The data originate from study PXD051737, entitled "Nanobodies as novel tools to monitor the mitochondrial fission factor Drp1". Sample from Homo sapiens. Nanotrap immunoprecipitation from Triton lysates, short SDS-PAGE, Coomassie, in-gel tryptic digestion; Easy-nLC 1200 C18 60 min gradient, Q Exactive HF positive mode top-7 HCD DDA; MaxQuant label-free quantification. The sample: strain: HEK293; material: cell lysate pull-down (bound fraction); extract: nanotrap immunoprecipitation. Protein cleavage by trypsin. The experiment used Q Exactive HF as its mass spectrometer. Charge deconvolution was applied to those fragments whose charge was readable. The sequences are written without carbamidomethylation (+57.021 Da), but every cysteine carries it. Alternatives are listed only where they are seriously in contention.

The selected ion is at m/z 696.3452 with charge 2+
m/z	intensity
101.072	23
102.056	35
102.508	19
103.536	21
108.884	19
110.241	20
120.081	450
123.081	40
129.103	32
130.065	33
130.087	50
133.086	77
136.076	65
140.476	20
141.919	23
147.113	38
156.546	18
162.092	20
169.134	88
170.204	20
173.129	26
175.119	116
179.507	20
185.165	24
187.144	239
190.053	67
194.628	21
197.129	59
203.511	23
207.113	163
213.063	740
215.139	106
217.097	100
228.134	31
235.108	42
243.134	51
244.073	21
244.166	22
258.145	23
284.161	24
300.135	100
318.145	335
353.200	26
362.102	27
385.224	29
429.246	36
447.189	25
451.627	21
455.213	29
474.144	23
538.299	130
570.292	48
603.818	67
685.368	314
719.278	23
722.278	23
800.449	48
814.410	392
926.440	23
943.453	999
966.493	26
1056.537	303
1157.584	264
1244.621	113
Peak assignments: 175.119 y1, 538.299 y4, 685.368 y5, 814.410 y6, 943.453 y7, 1056.537 y8, 1157.584 y9, 1244.621 y10, 235.108 b2, 570.292 y9-H2O++, 217.097 b2-H2O, 318.145 b3-H2O, 207.113 a2, 187.144 internal-TI-CO, 197.129 internal-TI-H2O, 215.139 internal-TI, 243.134 internal-IE, 102.056 imm E, 120.081 imm F, 136.076 imm Y
Top candidate: FSTIEEFSYIR
Confidence in the match: secure, 99%
Modifications: none | Molecular formula: C65H94N14O20 | Theoretical neutral mass: 1390.6769 Da | Error: -0.7 ppm | Matched intensity: 67% | Bonds covered: 8 of 10 | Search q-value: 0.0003 | Source protein: INO80 complex subunit C (INO80C, Q6PI98) | Position in protein: 161-171